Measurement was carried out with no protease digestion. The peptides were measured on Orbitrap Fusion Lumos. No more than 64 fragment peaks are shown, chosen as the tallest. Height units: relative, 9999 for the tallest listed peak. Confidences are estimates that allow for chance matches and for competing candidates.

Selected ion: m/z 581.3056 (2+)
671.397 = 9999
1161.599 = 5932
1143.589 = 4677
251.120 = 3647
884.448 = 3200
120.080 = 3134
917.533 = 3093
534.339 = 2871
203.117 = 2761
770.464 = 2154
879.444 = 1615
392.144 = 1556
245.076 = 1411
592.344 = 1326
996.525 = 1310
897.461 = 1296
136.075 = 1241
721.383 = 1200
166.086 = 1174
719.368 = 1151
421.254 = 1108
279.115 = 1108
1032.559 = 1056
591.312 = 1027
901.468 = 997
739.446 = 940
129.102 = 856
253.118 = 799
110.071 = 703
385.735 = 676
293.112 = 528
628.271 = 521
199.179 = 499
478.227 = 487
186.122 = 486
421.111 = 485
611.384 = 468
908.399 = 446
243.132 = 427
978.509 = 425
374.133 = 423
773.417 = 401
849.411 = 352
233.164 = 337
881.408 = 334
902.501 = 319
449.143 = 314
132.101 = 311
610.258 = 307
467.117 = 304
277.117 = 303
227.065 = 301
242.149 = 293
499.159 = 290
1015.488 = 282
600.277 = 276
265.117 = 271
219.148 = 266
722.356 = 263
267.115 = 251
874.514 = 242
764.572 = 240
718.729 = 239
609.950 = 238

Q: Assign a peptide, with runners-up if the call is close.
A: EDFVHLRVF, probability 99%

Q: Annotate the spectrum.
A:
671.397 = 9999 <y5>
1161.599 = 5932 <precursor>
1143.589 = 4677 <?>
251.120 = 3647 <?>
884.448 = 3200 <?>
120.080 = 3134 <imm F>
917.533 = 3093 <y7>
534.339 = 2871 <y4>
203.117 = 2761 <?>
770.464 = 2154 <y6>
879.444 = 1615 <b7-H2O>
392.144 = 1556 <b3>
245.076 = 1411 <b2>
592.344 = 1326 <?>
996.525 = 1310 <b8>
897.461 = 1296 <b7>
136.075 = 1241 <?>
721.383 = 1200 <?>
166.086 = 1174 <y1>
719.368 = 1151 <?>
421.254 = 1108 <y3>
279.115 = 1108 <?>
1032.559 = 1056 <y8>
591.312 = 1027 <?>
901.468 = 997 <?>
739.446 = 940 <?>
129.102 = 856 <?>
253.118 = 799 <?>
110.071 = 703 <imm H>
385.735 = 676 <y6^2>
293.112 = 528 <?>
628.271 = 521 <b5>
199.179 = 499 <?>
478.227 = 487 <?>
186.122 = 486 <?>
421.111 = 485 <?>
611.384 = 468 <?>
908.399 = 446 <?>
243.132 = 427 <?>
978.509 = 425 <b8-H2O>
374.133 = 423 <b3-H2O>
773.417 = 401 <?>
849.411 = 352 <?>
233.164 = 337 <?>
881.408 = 334 <?>
902.501 = 319 <?>
449.143 = 314 <?>
132.101 = 311 <?>
610.258 = 307 <b5-H2O>
467.117 = 304 <?>
277.117 = 303 <?>
227.065 = 301 <b2-H2O>
242.149 = 293 <?>
499.159 = 290 <?>
1015.488 = 282 <?>
600.277 = 276 <a5>
265.117 = 271 <?>
219.148 = 266 <?>
722.356 = 263 <?>
267.115 = 251 <?>
874.514 = 242 <?>
764.572 = 240 <?>
718.729 = 239 <?>
609.950 = 238 <?>

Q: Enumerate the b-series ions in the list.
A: b2, b3, b5, b7 and b8.

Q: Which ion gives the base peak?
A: Ion y5 is the peak at m/z 671.397: the last 5 residues (HLRVF), charge 1+.

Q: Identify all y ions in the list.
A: y1, y3, y4, y5, y6, y7 and y8.